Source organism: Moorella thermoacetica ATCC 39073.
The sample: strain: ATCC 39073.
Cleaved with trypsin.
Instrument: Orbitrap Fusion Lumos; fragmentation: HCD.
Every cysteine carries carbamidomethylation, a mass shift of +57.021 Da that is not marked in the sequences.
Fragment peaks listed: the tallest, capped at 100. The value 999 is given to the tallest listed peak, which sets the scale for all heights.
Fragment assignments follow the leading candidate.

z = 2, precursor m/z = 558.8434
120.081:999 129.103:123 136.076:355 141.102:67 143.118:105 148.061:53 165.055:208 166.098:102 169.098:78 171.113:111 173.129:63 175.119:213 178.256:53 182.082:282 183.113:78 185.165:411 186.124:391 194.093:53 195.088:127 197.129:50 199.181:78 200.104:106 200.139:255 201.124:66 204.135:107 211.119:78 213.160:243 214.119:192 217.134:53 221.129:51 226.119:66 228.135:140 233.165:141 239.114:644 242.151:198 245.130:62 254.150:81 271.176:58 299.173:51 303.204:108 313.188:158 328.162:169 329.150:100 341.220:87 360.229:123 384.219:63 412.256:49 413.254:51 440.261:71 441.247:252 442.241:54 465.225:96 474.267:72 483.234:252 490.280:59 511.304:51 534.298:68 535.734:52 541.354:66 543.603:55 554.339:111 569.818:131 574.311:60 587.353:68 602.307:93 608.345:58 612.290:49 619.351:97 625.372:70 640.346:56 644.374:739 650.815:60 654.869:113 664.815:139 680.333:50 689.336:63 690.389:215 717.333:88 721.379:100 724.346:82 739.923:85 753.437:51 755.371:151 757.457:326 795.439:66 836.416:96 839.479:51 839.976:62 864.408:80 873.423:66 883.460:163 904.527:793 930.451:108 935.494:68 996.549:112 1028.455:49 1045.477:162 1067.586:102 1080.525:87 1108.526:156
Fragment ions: 175.119 = y(1), 474.267 = y(4), 587.353 = y(5), 644.374 = y(6), 757.457 = y(7), 904.527 = y(8), 213.160 = b(2), 360.229 = b(3), 185.165 = a(2), 120.081 = immonium F
Possible identities:
1. LVFLGLEAVR, probability 99%
Calculated mass: 1115.6703 Da | Mass error: +1.8 ppm | Explained intensity: 29% | Measured neutral mass: 1115.672 Da